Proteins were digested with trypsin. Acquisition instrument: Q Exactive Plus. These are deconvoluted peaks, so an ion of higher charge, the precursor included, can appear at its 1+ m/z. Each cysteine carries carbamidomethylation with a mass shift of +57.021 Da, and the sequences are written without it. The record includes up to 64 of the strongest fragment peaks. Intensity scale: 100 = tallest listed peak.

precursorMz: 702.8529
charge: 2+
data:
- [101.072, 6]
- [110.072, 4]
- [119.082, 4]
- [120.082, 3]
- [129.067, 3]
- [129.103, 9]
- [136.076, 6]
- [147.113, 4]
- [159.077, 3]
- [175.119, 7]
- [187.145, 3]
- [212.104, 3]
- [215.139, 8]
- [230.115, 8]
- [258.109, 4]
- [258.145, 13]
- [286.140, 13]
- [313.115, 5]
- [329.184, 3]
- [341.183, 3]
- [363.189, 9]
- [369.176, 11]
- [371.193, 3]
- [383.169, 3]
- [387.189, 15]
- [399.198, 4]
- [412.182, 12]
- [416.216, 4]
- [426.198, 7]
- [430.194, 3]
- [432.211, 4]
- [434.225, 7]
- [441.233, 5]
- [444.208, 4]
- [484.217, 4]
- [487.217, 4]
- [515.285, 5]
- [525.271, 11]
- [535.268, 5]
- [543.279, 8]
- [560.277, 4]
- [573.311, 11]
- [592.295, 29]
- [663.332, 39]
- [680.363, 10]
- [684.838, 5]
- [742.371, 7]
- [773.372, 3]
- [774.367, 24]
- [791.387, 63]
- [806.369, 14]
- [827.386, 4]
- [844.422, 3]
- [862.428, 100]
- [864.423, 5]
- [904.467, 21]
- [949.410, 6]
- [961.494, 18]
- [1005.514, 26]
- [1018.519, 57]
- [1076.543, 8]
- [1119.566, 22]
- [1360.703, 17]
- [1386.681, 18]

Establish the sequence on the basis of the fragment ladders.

The neutral mass is 1403.691 Da for the 2+ precursor at m/z 702.8529.

y ions read from the C-terminal end; the starting point is water plus a proton (19.018):
y1 147.113: +128.095 = K
y3 363.189: +216.076 = possibly D + T, or E + S (order not shown)
y4 434.225: +71.036 = A
y5 535.268: +101.043 = T
y6 592.295: +57.027 = G
y7 663.332: +71.037 = A
y8 791.387: +128.055 = Q
y9 862.428: +71.041 = A
y10 961.494: +99.066 = V
y11 1018.519: +57.025 = G
y12 1119.566: +101.047 = T
From the final y ion to the full peptide (MH+): 285.13 = possibly E + R, or V + W (order not shown)

b series, N-terminal end first, starting from the mass of a proton (1.007):
b ion 286.140: +285.133 = possibly E + R, or V + W (order not shown)
b ion 387.189: +101.049 = T
b ion 444.208: +57.019 = G
b ion 543.279: +99.071 = V
b ion 742.371: +199.092 = possibly A + Q (order not shown)

Reading, N- to C-terminus: [285.133 Da]TGVAQAGTA[216.076 Da]K (unresolved stretches are given as masses).

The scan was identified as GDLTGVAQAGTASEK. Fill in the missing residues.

- GDL: calculated 285.132, observed 285.133
- SE: calculated 216.075, observed 216.076
Peptide mass: 1403.689 Da (calculated).

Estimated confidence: high, 99%
Marked peaks: 862.428 = y9 | 791.387 = y8 | 1018.519 = y11 | 663.332 = y7 | 592.295 = y6 | 774.367 = y8-NH3 | 1119.566 = y12 | 961.494 = y10 | 387.189 = b4 | 258.145 = a3 | 286.140 = b3 | 369.176 = b4-H2O | 525.271 = b6-H2O | 363.189 = y3 | 129.103 = y1-H2O | 215.139 = int LT | 230.115 = int AGT | 543.279 = b6 | 434.225 = y4 | 742.371 = b8 | 426.198 = b5-H2O | 101.072 = imm Q | 515.285 = a6 | 535.268 = y5 | 444.208 = b5 | 147.113 = y1 | 416.216 = y4-H2O | 159.077 = int TG | 212.104 = int AGT-H2O | 329.184 = int TGVA | 187.145 = int LT-CO | 844.422 = y9-H2O | 129.067 = int AG